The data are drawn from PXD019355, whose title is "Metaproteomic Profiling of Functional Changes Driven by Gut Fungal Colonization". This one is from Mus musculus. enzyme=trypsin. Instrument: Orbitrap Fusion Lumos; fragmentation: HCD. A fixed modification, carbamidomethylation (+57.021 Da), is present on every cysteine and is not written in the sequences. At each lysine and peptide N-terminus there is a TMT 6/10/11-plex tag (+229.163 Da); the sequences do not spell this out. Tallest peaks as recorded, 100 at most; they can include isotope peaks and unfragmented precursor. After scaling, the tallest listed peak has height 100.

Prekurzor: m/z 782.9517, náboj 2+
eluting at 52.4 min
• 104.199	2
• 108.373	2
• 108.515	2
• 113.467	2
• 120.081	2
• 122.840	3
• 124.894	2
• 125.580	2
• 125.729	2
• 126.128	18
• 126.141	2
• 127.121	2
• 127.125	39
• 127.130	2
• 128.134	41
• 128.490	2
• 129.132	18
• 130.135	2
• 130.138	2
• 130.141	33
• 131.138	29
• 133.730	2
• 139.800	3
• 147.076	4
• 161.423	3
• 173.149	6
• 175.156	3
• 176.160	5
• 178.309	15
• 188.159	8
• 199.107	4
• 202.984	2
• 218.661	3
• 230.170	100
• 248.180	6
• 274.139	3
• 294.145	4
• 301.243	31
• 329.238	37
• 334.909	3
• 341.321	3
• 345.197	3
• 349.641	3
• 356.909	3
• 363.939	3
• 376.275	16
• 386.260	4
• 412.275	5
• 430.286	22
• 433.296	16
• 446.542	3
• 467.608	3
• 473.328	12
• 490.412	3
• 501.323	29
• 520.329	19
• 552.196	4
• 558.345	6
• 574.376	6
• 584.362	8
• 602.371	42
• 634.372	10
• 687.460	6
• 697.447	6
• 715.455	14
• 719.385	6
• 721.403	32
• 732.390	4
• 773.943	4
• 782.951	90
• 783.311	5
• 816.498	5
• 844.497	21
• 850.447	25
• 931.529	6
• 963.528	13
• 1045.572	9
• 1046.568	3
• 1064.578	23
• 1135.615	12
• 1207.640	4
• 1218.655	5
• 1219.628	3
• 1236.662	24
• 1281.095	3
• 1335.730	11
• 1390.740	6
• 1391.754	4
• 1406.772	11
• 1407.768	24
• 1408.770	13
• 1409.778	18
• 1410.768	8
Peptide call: VTATIESNSGK
Conf.: 99%
Mods: only the fixed ones
Monoisotopic mass: 1563.8874 Da
Share of listed intensity explained: 77%
Bonds covered: 10 of 10
Annotation: cleaved tag at 230.17 | precursor++ at 782.95 | b4+ at 602.37 | reporter ion at 128.13 | reporter ion at 127.13 | b1+ at 329.24 | reporter ion at 130.14 | y5+ at 721.40 | a1+ at 301.24 | reporter ion at 131.14 | b3+ at 501.32 | y6+ at 850.45 | y10+ at 1236.66 | y8+ at 1064.58 | b2+ at 430.29 | b6+ at 844.50 | y3+ at 520.33 | reporter ion at 126.13 | reporter ion at 129.13 | y2+ at 433.30 | y1+ at 376.28 | b5+ at 715.46 | y7+ at 963.53 | y9+ at 1135.62 | a3+ at 473.33 | y4+ at 634.37 | b8+ at 1045.57 | b4-H2O+ at 584.36 | a4+ at 574.38 | a5+ at 687.46 | b7+ at 931.53 | b5-H2O+ at 697.45 | a6+ at 816.50 | y10-H2O+ at 1218.66 | b2-H2O+ at 412.28 | precursor-H2O++ at 773.94 | y10-NH3+ at 1219.63 | TAT internal at 274.14 | b8+ isotope at 1046.57 | reporter ion at 127.12 | reporter ion at 130.14 | reporter ion at 130.14 | reporter ion at 127.13